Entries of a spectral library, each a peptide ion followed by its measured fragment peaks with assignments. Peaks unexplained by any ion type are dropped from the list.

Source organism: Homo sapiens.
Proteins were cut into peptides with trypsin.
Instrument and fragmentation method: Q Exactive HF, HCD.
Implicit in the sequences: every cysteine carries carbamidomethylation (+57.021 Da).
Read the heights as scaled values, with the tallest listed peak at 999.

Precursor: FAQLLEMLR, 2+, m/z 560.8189
84.045 118 Imm-E-H2O
86.097 999 Imm-L/I
101.072 299 Imm-Q
120.082 830 Imm-F
175.120 261 y1
191.120 205 a2
200.103 70 internal AQ
219.112 124 b2
288.203 70 y2
347.175 122 b3
419.245 81 y3
442.760 119 y7-H2O(2+)
548.290 209 y4
556.311 65 b5-NH3
661.372 324 y5
774.455 267 y6
885.484 98 y7-NH3
902.521 147 y7
Confidence: confident

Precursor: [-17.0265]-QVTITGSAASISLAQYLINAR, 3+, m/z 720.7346
173.130 183 internal VT-CO
175.119 320 y1
187.145 235 internal TI-CO
197.131 427 internal TI-H2O
201.125 215 internal VT
215.140 225 internal TI
312.156 414 b3
360.199 348 y3
407.230 236 b4-H2O
425.243 290 b4
473.289 510 y4
508.283 159 b5-H2O
526.292 561 b5
586.369 559 y5
670.352 178 b7
749.436 790 y6
877.493 716 y7
948.532 951 y8
1061.616 342 y9
1148.653 999 y10
1261.725 251 y11
1348.781 285 y12
Confidence: confident